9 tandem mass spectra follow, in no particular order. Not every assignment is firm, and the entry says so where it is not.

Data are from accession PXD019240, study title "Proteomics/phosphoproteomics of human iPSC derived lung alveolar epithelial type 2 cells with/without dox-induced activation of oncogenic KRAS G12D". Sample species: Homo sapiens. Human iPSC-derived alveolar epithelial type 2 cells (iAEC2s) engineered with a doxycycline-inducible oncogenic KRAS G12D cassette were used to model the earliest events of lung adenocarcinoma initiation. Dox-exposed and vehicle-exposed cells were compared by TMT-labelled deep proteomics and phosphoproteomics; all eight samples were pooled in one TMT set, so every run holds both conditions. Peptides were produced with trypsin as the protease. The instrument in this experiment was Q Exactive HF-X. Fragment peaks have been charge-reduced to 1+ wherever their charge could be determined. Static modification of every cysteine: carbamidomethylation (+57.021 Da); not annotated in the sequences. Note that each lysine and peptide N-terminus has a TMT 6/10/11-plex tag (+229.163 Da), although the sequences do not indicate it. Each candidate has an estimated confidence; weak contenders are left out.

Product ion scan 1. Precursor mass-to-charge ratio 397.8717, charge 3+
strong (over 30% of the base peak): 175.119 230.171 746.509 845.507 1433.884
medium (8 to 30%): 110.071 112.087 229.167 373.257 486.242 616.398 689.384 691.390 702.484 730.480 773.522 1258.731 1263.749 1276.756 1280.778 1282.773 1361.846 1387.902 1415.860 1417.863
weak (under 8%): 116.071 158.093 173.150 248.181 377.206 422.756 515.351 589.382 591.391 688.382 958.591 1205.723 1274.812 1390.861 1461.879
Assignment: M(ox)ESLSSHR (confidence 90%)
Modified residues: oxidation on M1 | Neutral mass: 1190.593 Da
Fragment assignments:
m/z 175.119: y1 +R
m/z 486.242: y4 +SSH
m/z 377.206: b1 +M(ox)
m/z 158.093: y1-NH3
m/z 110.071: immonium H
m/z 112.087: immonium R-NH3
m/z 230.171: cleaved tag

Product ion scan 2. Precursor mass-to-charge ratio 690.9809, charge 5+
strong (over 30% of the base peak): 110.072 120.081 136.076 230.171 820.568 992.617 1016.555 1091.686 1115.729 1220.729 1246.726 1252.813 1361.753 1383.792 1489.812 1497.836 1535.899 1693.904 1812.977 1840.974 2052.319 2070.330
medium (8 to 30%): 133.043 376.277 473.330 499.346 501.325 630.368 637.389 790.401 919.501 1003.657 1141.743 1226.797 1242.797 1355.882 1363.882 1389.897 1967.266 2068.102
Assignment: ATVECVKDQFGFINYEVGDSKK (confidence 99%)
Modified residues: only the fixed ones | Neutral mass: 3449.868 Da
Fragment assignments:
m/z 376.277: y1 +K
m/z 820.568: y3 +SK
m/z 992.617: y5 +GD
m/z 1091.686: y6 +V
m/z 1220.729: y7 +E
m/z 1383.792: y8 +Y
m/z 1497.836: y9 +N
m/z 501.325: b3 +ATV
m/z 630.368: b4 +E
m/z 790.401: b5 +C
m/z 1246.726: b7 +VK
m/z 1361.753: b8 +D
m/z 1489.812: b9 +Q
m/z 1693.904: b11 +FG
m/z 1840.974: b12 +F
m/z 2068.102: b14 +IN
m/z 473.330: a3
m/z 1812.977: a12
m/z 120.081: immonium F
m/z 133.043: immonium C(cam)
m/z 136.076: immonium Y
m/z 230.171: cleaved tag

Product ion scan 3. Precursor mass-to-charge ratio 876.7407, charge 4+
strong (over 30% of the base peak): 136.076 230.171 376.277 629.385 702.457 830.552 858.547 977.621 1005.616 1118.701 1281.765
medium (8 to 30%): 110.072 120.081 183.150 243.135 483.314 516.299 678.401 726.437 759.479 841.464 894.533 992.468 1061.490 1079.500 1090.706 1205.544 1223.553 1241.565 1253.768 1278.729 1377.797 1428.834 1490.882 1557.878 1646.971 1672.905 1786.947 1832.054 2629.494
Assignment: KDGVFLYFEDNAGVIVNNKGEMK (confidence 99%)
Modified residues: only the fixed ones | Neutral mass: 3502.934 Da
Fragment assignments:
m/z 376.277: y1 +K
m/z 1278.729: y7
m/z 1377.797: y8 +V
m/z 1490.882: y9 +I
m/z 1646.971: y11 +GV
m/z 1832.054: y13 +NA
m/z 702.457: b2 +KD
m/z 759.479: b3 +G
m/z 858.547: b4 +V
m/z 1005.616: b5 +F
m/z 1118.701: b6 +L
m/z 1281.765: b7 +Y
m/z 1428.834: b8 +F
m/z 1557.878: b9 +E
m/z 1672.905: b10 +D
m/z 1786.947: b11 +N
m/z 830.552: a4
m/z 977.621: a5
m/z 1090.706: a6
m/z 1253.768: a7
m/z 120.081: immonium F
m/z 136.076: immonium Y
m/z 230.171: cleaved tag

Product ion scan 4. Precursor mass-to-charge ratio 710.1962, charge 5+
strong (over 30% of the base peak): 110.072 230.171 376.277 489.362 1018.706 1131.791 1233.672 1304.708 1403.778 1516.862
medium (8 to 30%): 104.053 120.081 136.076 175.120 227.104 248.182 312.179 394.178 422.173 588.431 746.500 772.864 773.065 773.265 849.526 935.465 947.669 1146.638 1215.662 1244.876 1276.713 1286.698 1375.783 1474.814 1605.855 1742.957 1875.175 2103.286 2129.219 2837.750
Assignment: KGEQMNSAVLPEMENQVAVSSLSAVIK (confidence 90%)
Modified residues: only the fixed ones | Neutral mass: 3545.945 Da
Fragment assignments:
m/z 376.277: y1 +K
m/z 489.362: y2 +I
m/z 588.431: y3 +V
m/z 746.500: y5 +SA
m/z 1146.638: b6
m/z 1233.672: b7 +S
m/z 1304.708: b8 +A
m/z 1403.778: b9 +V
m/z 1516.862: b10 +L
m/z 1742.957: b12 +PE
m/z 1215.662: b7-H2O
m/z 1286.698: b8-H2O
m/z 1276.713: a8
m/z 1375.783: a9
m/z 227.104: internal PE
m/z 104.053: immonium M
m/z 230.171: cleaved tag

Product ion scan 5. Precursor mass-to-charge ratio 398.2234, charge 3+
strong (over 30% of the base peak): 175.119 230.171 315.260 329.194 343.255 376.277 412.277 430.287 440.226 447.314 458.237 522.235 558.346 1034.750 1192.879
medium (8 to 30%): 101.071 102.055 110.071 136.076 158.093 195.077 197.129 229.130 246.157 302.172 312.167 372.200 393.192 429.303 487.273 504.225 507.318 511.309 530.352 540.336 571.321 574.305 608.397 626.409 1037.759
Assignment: ISQLEM(ox)AR (confidence 99%)
Modified residues: oxidation on M6 | Neutral mass: 1191.648 Da
Fragment assignments:
m/z 175.119: y1 +R
m/z 246.157: y2 +A
m/z 393.192: y3 +M(ox)
m/z 522.235: y4 +E
m/z 343.255: b1 +I
m/z 430.287: b2 +S
m/z 558.346: b3 +Q
m/z 158.093: y1-NH3
m/z 229.130: y2-NH3
m/z 329.194: y3-CH4SO
m/z 458.237: y4-CH4SO
m/z 504.225: y4-H2O
m/z 571.321: y5-CH4SO
m/z 412.277: b2-H2O
m/z 540.336: b3-H2O
m/z 315.260: a1
m/z 530.352: a3
m/z 101.071: immonium Q
m/z 102.055: immonium E
m/z 230.171: cleaved tag

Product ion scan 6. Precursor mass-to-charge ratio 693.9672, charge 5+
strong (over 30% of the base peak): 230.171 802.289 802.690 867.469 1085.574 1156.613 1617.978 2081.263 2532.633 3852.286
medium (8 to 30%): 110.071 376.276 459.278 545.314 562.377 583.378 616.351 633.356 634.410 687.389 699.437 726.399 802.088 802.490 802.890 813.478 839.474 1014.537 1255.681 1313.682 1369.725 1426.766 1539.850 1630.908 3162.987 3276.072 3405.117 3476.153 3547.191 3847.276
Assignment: QFAGPHFAAVNSNNEIIITDFHNHSVK (confidence 99%)
Modified residues: only the fixed ones | Neutral mass: 3464.800 Da
Fragment assignments:
m/z 376.276: y1 +K
m/z 562.377: y3 +SV
m/z 699.437: y4 +H
m/z 813.478: y5 +N
m/z 1313.682: y9
m/z 1426.766: y10 +I
m/z 1539.850: y11 +I
m/z 633.356: b4
m/z 867.469: b6 +PH
m/z 1014.537: b7 +F
m/z 1085.574: b8 +A
m/z 1156.613: b9 +A
m/z 1255.681: b10 +V
m/z 1369.725: b11 +N
m/z 839.474: a6
m/z 110.071: immonium H
m/z 230.171: cleaved tag

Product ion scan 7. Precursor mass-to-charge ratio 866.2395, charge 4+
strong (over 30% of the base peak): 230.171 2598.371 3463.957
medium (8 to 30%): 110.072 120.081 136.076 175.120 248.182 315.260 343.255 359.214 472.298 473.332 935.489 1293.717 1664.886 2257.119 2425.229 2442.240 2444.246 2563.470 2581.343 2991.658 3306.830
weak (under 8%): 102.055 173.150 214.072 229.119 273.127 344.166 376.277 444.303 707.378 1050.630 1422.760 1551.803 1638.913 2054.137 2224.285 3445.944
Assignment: EIPETTPIEEVKGLFKSENCPK (confidence 60%)
Neutral mass: 3460.929 Da
Fragment assignments:
m/z 376.277: y1 +K
m/z 473.332: y2 +P
m/z 359.214: b1 +E
m/z 472.298: b2 +I
m/z 444.303: a2
m/z 102.055: immonium E
m/z 120.081: immonium F
m/z 230.171: cleaved tag

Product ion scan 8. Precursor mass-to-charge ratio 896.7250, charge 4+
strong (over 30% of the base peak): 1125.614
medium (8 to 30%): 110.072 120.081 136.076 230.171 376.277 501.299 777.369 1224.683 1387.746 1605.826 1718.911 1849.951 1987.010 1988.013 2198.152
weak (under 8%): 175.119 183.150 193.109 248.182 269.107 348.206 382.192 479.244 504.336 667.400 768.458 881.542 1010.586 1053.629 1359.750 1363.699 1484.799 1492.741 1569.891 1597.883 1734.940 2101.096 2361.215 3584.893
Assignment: RDPVALEDVYPIHMILENKDGIQGSCR (confidence 99%)
Modified residues: only the fixed ones | Neutral mass: 3582.871 Da
Fragment assignments:
m/z 175.119: y1 +R
m/z 777.369: y7
m/z 1363.699: y10 +NKD
m/z 1492.741: y11 +E
m/z 1605.826: y12 +L
m/z 1718.911: y13 +I
m/z 1849.951: y14 +M
m/z 1987.010: y15 +H
m/z 501.299: b2 +RD
m/z 768.458: b5 +PVA
m/z 881.542: b6 +L
m/z 1010.586: b7 +E
m/z 1125.614: b8 +D
m/z 1224.683: b9 +V
m/z 1387.746: b10 +Y
m/z 1484.799: b11 +P
m/z 1597.883: b12 +I
m/z 1734.940: b13 +H
m/z 1359.750: a10
m/z 1569.891: a12
m/z 269.107: internal HM
m/z 348.206: internal PIH
m/z 382.192: internal IHM
m/z 479.244: internal PIHM
m/z 110.072: immonium H
m/z 136.076: immonium Y
m/z 230.171: cleaved tag
m/z 1988.013: y15 isotope

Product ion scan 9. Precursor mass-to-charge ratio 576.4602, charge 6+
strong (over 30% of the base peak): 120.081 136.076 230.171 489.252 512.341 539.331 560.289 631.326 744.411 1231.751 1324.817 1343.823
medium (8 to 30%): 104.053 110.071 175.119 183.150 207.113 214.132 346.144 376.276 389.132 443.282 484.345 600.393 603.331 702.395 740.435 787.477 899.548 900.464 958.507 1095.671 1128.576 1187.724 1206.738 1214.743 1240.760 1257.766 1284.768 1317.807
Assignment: SGDAAIVDMVPGKPMCVESFSDYPPLGR (confidence 90%)
Modified residues: only the fixed ones | Neutral mass: 3452.718 Da
Fragment assignments:
m/z 175.119: y1 +R
m/z 539.331: y5
m/z 702.395: y6 +Y
m/z 489.252: b3 +SGD
m/z 560.289: b4 +A
m/z 631.326: b5 +A
m/z 744.411: b6 +I
m/z 958.507: b8 +VD
m/z 214.132: y2-H2O
m/z 603.331: a5
m/z 346.144: internal VDM
m/z 389.132: internal PMC
m/z 512.341: internal PGK
m/z 740.435: internal PGKPM
m/z 900.464: internal PGKPMC
m/z 104.053: immonium M
m/z 120.081: immonium F
m/z 136.076: immonium Y
m/z 230.171: cleaved tag